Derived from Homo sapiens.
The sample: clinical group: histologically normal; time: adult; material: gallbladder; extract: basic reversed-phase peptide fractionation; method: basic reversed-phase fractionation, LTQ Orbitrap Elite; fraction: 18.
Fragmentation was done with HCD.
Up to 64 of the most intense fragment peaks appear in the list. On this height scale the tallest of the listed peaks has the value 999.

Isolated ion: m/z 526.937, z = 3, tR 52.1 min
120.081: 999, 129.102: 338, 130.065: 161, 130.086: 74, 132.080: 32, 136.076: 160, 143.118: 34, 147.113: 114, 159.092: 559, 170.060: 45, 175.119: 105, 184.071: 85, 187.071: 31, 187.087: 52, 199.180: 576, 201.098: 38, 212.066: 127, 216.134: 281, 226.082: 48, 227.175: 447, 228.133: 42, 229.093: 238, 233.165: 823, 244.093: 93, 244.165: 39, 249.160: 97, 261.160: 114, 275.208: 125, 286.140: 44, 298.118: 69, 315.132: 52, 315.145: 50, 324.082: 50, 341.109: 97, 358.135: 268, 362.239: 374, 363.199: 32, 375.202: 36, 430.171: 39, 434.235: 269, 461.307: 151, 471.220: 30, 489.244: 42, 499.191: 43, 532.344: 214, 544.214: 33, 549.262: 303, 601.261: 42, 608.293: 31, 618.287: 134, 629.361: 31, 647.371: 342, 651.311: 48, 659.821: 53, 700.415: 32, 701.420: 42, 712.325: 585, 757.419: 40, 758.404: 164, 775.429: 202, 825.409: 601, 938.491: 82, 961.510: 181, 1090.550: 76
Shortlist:
1. FINNEWQDAVSKK (confidence 0.99)
Modifications: none; Molecular formula: C71H107N19O22; Calculated mass: 1577.7838 Da; Bonds covered: 11 of 12; Precursor neutral mass: 1577.789 Da; Residues the ladder does not order: F1-I2
Fragment assignments: y1 147.113 | y2 275.208 | y3 362.239 | y4 461.307 | y5 532.344 | y6 647.371 | y7 775.429 | y8 961.510 | y9 1090.550 | y11 2+ 659.821 | b2 261.160 | b3 375.202 | b4 489.244 | b5 618.287 | y1-H2O 129.102 | y1-NH3 130.086 | y6-H2O 629.361 | y7-H2O 757.419 | y7-NH3 758.404 | y11-NH3 2+ 651.311 | b5-NH3 601.261 | a2 233.165 | internal DA 187.071 | internal NN-CO 201.098 | internal SK 216.134 | internal NE-H2O 226.082 | internal IN 228.133 | internal NN 229.093 | internal NE 244.093 | internal DAV 286.140 | internal WQ 315.145 | internal NNE 358.135 | internal NEW 430.171 | internal INNE 471.220 | internal NNEW 544.214 | Imm-F 120.081 | Imm-W 159.092